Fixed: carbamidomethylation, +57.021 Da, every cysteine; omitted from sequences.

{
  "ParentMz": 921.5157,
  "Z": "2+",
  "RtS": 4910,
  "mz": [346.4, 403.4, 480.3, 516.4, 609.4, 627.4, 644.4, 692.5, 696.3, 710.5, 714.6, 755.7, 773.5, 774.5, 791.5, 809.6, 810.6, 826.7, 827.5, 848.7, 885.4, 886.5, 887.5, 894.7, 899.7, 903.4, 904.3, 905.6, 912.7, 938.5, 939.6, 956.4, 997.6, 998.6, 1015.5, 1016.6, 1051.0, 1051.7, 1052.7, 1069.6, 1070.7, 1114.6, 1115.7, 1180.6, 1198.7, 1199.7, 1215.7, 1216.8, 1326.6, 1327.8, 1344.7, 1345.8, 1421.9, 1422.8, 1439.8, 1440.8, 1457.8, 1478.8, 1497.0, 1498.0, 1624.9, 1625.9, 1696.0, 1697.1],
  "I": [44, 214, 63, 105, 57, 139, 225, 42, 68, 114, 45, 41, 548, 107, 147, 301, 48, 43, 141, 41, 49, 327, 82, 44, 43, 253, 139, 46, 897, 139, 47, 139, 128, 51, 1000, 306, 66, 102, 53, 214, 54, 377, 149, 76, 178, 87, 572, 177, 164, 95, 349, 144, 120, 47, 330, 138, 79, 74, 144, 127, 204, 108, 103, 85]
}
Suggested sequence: LGLTLETVEIEQLGQAK, 99%
PTMs: none
Precursor error: +1.2 ppm
Intensity explained: 84%
Backbone bonds with an ion: 13 of 16
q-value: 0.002
Precursor neutral mass: 1841.017 Da
Specificity: one end was not made by the enzyme
Residues whose order the peaks leave open: L1-T4
Annotation: [(346.4, "y3"), (403.4, "y4"), (480.3, "b5-H2O"), (516.4, "y5"), (609.4, "b6-H2O"), (627.4, "b6"), (644.4, "y6"), (710.5, "b7-H2O"), (773.5, "y7"), (774.5, "y7 isotope"), (809.6, "b8-H2O"), (810.6, "b8-H2O isotope"), (827.5, "b8"), (886.5, "y8"), (887.5, "y8 isotope"), (912.7, "precursor-H2O++"), (938.5, "b9-H2O"), (939.6, "b9-H2O isotope"), (997.6, "y9-H2O"), (1015.5, "y9"), (1016.6, "y9 isotope"), (1051.7, "b10-H2O"), (1052.7, "b10-H2O isotope"), (1069.6, "b10"), (1070.7, "b10 isotope"), (1114.6, "y10"), (1115.7, "y10 isotope"), (1180.6, "b11-H2O"), (1198.7, "b11"), (1199.7, "b11 isotope"), (1215.7, "y11"), (1216.8, "y11 isotope"), (1344.7, "y12"), (1345.8, "y12 isotope"), (1439.8, "b13"), (1440.8, "b13 isotope"), (1457.8, "y13"), (1478.8, "b14-H2O"), (1497.0, "b14"), (1498.0, "b14 isotope"), (1624.9, "b15"), (1625.9, "b15 isotope"), (1696.0, "b16"), (1697.1, "b16 isotope")]

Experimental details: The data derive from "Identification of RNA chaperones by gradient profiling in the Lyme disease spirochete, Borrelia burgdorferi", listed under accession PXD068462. Source organism: Borreliella burgdorferi. Sample conditions: run type: fraction series; strain: B31-5A4; material: cell lysate; medium: BSK-II medium; extract: glycerol gradient 10-40% fraction; fraction: fraction 7. The peptides result from digestion with trypsin. The instrument in this experiment was LTQ Orbitrap Velos; ions were fragmented by CID. MS2 resolution: low (0.5 m/z tolerance).